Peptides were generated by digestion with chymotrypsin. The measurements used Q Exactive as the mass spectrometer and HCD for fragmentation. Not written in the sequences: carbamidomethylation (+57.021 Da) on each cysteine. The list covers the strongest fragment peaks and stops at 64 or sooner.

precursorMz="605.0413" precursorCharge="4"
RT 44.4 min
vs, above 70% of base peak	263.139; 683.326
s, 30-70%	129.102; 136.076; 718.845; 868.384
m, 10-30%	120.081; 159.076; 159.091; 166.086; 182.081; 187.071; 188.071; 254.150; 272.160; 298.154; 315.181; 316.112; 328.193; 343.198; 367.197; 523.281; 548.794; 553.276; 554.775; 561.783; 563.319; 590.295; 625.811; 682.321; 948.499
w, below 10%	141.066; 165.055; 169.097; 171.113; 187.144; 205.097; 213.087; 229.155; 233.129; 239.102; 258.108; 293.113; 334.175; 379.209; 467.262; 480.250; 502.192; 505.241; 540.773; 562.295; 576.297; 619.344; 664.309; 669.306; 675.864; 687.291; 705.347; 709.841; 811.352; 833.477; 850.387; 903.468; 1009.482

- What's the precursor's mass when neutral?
  The value is 2416.136 Da, the product of (m/z − 1.00728) and 4.

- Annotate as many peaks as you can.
  683.326: b12(2+), 136.076: imm. Y, 868.384: y7, 718.845: b13(2+), 590.295: b10(2+), 367.197: y3, 553.276: y4, 682.321: y5, 159.091: imm. W, 182.081: y1, 554.775: b9(2+), 625.811: b11(2+), 316.112: internal GEE, 502.192: internal GEEW, 258.108: internal AAD, 239.102: y2, 664.309: y5-18, 1009.482: b8, 505.241: b8(2+), 709.841: b13-18(2+), 293.113: b2

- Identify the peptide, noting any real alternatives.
  YEKRMATEVAADALGEEWKGY
Estimated probability: 99%

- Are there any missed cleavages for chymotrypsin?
  Missed cleavages: 3; C-terminal to Y1, L14 and W18.